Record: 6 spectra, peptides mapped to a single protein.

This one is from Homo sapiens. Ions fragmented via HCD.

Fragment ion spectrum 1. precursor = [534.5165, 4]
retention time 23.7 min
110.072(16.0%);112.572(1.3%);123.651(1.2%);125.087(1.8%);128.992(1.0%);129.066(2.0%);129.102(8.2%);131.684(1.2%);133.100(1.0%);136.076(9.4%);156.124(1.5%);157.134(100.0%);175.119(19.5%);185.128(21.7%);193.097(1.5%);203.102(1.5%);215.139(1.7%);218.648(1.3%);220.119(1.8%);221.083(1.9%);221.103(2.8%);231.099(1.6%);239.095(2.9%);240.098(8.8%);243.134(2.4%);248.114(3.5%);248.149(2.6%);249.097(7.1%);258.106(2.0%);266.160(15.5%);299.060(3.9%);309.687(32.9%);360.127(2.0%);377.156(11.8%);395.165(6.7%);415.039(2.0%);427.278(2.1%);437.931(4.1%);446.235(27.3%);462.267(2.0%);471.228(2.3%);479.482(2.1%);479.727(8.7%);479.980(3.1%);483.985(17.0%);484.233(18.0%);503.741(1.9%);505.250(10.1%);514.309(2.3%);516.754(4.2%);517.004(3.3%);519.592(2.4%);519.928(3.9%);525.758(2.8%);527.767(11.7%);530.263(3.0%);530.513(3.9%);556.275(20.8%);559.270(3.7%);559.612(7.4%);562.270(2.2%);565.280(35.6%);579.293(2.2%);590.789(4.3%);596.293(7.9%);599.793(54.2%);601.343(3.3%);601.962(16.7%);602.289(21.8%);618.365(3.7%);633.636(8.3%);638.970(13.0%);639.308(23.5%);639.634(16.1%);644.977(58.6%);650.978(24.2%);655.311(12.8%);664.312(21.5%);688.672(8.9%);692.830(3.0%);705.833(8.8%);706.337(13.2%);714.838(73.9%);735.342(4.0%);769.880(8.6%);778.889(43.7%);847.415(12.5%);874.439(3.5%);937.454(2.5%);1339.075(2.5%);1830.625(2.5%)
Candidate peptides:
  AIEQHKTESGYGSESSLRR (prob. 99%)
Ions assigned: 110.072 -> imm(H), 136.076 -> imm(Y), 157.134 -> a2, 175.119 -> y1, 185.128 -> b2, 203.102 -> int. TE-CO, 215.139 -> int. IE-CO, 231.099 -> int. TE, 240.098 -> int. EQ-H2O, 243.134 -> int. IE, 258.106 -> int. EQ, 266.160 -> int. HK, 309.687 -> y5^2+, 377.156 -> int. EQH-H2O, 395.165 -> int. EQH, 427.278 -> y3-NH3, 446.235 -> y8^2+, 514.309 -> y4-NH3, 516.754 -> y18^4+, 517.004 -> y18^4+ 13C, 519.592 -> y14^3+, 519.928 -> y14^3+ 13C, 527.767 -> y9^2+, 530.263 -> prec-NH3^4+, 530.513 -> prec-NH3^4+ 13C, 556.275 -> y10^2+, 565.280 -> y15^3+, 579.293 -> b5, 590.789 -> y11-H2O^2+, 599.793 -> y11^2+, 601.343 -> y5-NH3, 602.289 -> b17^3+, 618.365 -> y5, 650.978 -> y17^3+, 655.311 -> y12-H2O^2+, 664.312 -> y12^2+, 688.672 -> y18^3+, 705.833 -> y13-H2O^2+, 706.337 -> y13-H2O^2+ 13C, 714.838 -> y13^2+, 769.880 -> y14-H2O^2+, 778.889 -> y14^2+, 847.415 -> y15^2+, 874.439 -> y8-NH3

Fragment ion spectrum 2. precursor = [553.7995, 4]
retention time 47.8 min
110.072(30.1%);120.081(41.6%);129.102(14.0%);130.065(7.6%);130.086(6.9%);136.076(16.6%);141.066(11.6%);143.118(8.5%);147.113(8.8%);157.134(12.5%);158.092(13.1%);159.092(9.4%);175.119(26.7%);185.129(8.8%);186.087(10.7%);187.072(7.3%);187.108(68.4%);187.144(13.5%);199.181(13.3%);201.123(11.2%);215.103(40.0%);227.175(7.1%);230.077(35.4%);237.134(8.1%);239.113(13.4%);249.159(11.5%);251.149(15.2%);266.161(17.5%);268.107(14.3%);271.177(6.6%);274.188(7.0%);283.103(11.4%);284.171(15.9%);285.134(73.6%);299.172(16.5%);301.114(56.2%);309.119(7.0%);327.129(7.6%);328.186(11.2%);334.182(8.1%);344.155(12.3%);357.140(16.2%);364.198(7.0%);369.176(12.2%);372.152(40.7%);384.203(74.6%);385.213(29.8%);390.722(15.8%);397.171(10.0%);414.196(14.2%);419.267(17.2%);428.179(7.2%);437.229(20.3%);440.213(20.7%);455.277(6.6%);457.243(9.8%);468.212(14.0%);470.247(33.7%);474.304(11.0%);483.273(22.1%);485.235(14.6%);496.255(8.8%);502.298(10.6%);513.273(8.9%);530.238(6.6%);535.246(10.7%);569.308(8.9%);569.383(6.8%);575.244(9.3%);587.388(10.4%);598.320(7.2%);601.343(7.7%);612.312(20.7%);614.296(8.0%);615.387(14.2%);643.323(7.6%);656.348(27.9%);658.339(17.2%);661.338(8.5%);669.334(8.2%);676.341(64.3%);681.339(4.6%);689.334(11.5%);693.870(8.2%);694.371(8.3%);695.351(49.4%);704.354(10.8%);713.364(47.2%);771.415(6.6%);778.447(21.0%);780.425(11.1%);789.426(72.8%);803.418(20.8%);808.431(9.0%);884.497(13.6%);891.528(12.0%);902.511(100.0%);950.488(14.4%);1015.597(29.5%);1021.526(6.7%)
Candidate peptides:
  FHVVETLADNAIIIYQTHK (prob. 99%)
Ions assigned: 110.072 -> imm(H), 120.081 -> imm(F), 129.102 -> y1-H2O, 130.086 -> y1-NH3, 136.076 -> imm(Y), 147.113 -> y1, 157.134 -> int. LA-CO, 158.092 -> int. NA-CO, 185.129 -> int. LA, 186.087 -> int. NA, 187.072 -> int. AD, 199.181 -> int. II-CO, 227.175 -> int. II, 230.077 -> int. DN, 237.134 -> int. HV, 239.113 -> int. TH, 266.161 -> y2-H2O, 284.171 -> y2, 285.134 -> b2, 299.172 -> int. NAI, 301.114 -> int. ADN, 328.186 -> int. VVE, 372.152 -> int. ADNA, 384.203 -> b3, 385.213 -> y3, 414.196 -> int. LADN, 455.277 -> a4, 483.273 -> b4, 496.255 -> y4-NH3, 513.273 -> y4, 530.238 -> int. YQTH, 612.312 -> b5, 658.339 -> y5-H2O, 676.341 -> y5, 693.870 -> y12^2+, 694.371 -> y12^2+ 13C, 695.351 -> b6-H2O, 713.364 -> b6, 771.415 -> y6-H2O, 789.426 -> y6, 808.431 -> b7-H2O, 884.497 -> y7-H2O, 902.511 -> y7, 1015.597 -> y8

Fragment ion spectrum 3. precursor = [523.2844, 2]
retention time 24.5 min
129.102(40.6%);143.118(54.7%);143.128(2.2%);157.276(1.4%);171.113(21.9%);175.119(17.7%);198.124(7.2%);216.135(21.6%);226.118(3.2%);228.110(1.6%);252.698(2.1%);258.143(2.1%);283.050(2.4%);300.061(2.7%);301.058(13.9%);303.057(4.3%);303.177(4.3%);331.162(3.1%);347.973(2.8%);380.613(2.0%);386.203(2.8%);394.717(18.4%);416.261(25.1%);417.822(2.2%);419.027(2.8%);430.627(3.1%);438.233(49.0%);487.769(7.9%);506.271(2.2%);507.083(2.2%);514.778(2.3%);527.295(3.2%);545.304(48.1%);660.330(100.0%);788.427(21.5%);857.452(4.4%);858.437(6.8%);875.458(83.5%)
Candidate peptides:
  AVSKDELQR (prob. 99%)
Ions assigned: 143.118 -> a2, 171.113 -> b2, 175.119 -> y1, 198.124 -> int. SK-H2O, 216.135 -> int. SK, 258.143 -> b3, 303.177 -> y2, 331.162 -> int. SKD, 386.203 -> y6-NH3^2+, 394.717 -> y6^2+, 416.261 -> y3, 438.233 -> y7^2+, 487.769 -> y8^2+, 527.295 -> y4-H2O, 545.304 -> y4, 660.330 -> y5, 788.427 -> y6, 857.452 -> y7-H2O, 858.437 -> y7-NH3, 875.458 -> y7

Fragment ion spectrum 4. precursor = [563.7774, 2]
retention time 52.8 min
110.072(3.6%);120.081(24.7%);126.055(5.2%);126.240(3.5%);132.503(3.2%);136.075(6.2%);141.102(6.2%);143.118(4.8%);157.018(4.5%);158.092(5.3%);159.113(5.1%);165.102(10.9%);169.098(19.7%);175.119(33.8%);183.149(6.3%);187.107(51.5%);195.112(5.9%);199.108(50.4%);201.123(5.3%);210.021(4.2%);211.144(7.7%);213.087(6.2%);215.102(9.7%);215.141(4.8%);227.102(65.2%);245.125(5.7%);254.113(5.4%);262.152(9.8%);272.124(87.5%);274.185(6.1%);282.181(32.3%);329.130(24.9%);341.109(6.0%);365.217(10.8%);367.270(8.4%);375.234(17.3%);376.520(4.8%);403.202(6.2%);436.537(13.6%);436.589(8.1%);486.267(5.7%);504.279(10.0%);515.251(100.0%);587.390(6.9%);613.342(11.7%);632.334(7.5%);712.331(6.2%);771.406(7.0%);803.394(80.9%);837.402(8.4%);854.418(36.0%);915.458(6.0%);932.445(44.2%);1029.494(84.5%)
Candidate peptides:
  PPEGNQEISR (prob. 99%)
Ions assigned: 158.092 -> y1-NH3, 175.119 -> y1, 195.112 -> b2, 199.108 -> int. PE-CO, 201.123 -> int. IS, 227.102 -> int. PE, 245.125 -> y2-NH3, 262.152 -> y2, 375.234 -> y3, 486.267 -> y4-H2O, 504.279 -> y4, 515.251 -> y9^2+, 632.334 -> y5, 803.394 -> y7, 932.445 -> y8, 1029.494 -> y9

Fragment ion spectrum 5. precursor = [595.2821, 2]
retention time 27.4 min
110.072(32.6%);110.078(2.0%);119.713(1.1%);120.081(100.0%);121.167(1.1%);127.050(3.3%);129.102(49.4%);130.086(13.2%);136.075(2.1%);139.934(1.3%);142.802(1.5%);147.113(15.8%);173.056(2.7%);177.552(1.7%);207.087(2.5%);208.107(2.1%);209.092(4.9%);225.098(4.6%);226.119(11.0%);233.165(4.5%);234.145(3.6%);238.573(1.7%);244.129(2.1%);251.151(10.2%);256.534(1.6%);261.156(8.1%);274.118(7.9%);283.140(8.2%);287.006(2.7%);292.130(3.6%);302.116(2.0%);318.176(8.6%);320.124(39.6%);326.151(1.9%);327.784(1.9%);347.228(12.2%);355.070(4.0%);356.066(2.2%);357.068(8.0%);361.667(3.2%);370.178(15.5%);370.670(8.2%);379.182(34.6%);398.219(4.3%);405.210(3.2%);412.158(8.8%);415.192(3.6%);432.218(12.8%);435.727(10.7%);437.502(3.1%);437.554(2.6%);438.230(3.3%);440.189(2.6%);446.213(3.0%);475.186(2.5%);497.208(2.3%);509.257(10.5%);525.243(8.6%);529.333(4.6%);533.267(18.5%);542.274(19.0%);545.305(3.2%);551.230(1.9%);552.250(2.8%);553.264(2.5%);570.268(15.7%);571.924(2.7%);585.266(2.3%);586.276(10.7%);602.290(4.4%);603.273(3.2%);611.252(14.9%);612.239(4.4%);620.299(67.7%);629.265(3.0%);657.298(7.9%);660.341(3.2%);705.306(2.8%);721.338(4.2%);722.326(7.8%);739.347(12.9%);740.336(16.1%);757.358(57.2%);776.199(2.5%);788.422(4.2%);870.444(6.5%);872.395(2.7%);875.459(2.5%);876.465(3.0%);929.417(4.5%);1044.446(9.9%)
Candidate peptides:
  GDFLHSTNGNK (prob. 99%)
Ions assigned: 110.072 -> imm(H), 120.081 -> imm(F), 129.102 -> y1-H2O, 130.086 -> y1-NH3, 147.113 -> y1, 173.056 -> b2, 207.087 -> int. HS-H2O, 225.098 -> int. HS, 244.129 -> y2-NH3, 251.151 -> int. LH, 261.156 -> y2, 292.130 -> a3, 302.116 -> b3-H2O, 318.176 -> y3, 320.124 -> b3, 370.178 -> y7-H2O^2+, 370.670 -> b7-H2O^2+, 379.182 -> y7^2+, 398.219 -> int. FLH, 432.218 -> y4, 435.727 -> y8^2+, 440.189 -> int. HSTN, 509.257 -> y9^2+, 533.267 -> y5, 542.274 -> a5, 552.250 -> b5-H2O, 570.268 -> b5, 586.276 -> prec-H2O^2+, 602.290 -> y6-H2O, 603.273 -> y6-NH3, 620.299 -> y6, 657.298 -> b6, 739.347 -> y7-H2O, 740.336 -> b7-H2O, 757.358 -> y7, 870.444 -> y8, 872.395 -> b8, 929.417 -> b9

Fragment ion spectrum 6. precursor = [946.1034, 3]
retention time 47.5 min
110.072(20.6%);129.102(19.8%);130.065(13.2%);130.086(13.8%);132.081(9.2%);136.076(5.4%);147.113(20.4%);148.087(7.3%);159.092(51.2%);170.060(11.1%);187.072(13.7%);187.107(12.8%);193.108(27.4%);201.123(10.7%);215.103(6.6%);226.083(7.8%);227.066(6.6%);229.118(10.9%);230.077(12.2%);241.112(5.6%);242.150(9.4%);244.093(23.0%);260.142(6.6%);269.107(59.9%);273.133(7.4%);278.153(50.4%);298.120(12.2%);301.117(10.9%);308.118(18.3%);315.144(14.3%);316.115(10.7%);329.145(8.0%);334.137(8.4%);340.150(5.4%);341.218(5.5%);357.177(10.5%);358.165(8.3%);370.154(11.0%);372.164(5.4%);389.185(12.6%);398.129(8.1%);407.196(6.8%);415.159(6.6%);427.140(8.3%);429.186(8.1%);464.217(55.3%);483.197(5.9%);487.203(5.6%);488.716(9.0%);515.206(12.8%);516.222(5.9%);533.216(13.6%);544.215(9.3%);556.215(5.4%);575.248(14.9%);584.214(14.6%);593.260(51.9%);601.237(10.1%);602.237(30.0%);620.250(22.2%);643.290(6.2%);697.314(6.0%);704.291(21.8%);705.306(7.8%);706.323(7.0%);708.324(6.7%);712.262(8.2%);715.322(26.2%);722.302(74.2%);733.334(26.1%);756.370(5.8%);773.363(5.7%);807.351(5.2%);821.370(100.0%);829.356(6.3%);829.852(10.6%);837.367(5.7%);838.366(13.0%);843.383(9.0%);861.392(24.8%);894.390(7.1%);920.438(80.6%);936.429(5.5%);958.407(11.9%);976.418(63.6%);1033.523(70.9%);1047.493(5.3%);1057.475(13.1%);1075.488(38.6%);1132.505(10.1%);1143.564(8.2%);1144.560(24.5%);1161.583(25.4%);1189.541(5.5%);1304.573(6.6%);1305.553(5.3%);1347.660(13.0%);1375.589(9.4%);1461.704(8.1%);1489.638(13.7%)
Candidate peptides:
  HMTYSLQDVGGDANWQLVVEEGEMK (prob. 99%)
Ions assigned: 110.072 -> imm(H), 129.102 -> y1-H2O, 130.086 -> y1-NH3, 136.076 -> imm(Y), 147.113 -> y1, 159.092 -> imm(W), 187.072 -> int. DA, 187.107 -> int. DV-CO, 201.123 -> int. SL, 215.103 -> int. DV, 229.118 -> int. VE, 230.077 -> int. GGD, 241.112 -> a2, 242.150 -> int. LQ, 244.093 -> int. QD, 260.142 -> y2-H2O, 269.107 -> b2, 278.153 -> y2, 301.117 -> int. DAN, 315.144 -> int. WQ, 316.115 -> int. EEG, 329.145 -> int. DVGG, 341.218 -> int. QLV, 357.177 -> int. LQD, 358.165 -> b6-H2O^2+, 370.154 -> b3, 372.164 -> int. ANW, 389.185 -> y3-H2O, 407.196 -> y3, 429.186 -> int. NWQ, 464.217 -> y4, 488.716 -> b8^2+, 515.206 -> b4-H2O, 533.216 -> b4, 575.248 -> y5-H2O, 593.260 -> y5, 602.237 -> b5-H2O, 620.250 -> b5, 704.291 -> y6-H2O, 715.322 -> b6-H2O, 722.302 -> y6, 733.334 -> b6, 821.370 -> y7, 829.356 -> b15-H2O^2+, 829.852 -> b15-NH3^2+, 838.366 -> b15^2+, 843.383 -> b7-H2O, 861.392 -> b7, 920.438 -> y8, 958.407 -> b8-H2O, 976.418 -> b8, 1033.523 -> y9, 1047.493 -> a9, 1057.475 -> b9-H2O, 1075.488 -> b9, 1132.505 -> b10, 1143.564 -> y10-H2O, 1144.560 -> y10-NH3, 1161.583 -> y10, 1189.541 -> b11, 1347.660 -> y11, 1375.589 -> b13, 1461.704 -> y12, 1489.638 -> b14

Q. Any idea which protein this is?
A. Ceramide transfer protein (CERT1, Q9Y5P4).

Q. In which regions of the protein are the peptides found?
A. AIEQHKTESGYGSESSLRR (111-129), AVSKDELQR (188-196), GDFLHSTNGNK (214-224), HMTYSLQDVGGDANWQLVVEEGEMK (404-428), FHVVETLADNAIIIYQTHK (478-496), PPEGNQEISR (561-570).

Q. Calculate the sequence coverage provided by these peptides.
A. 93 of 624 amino acid residues (15%).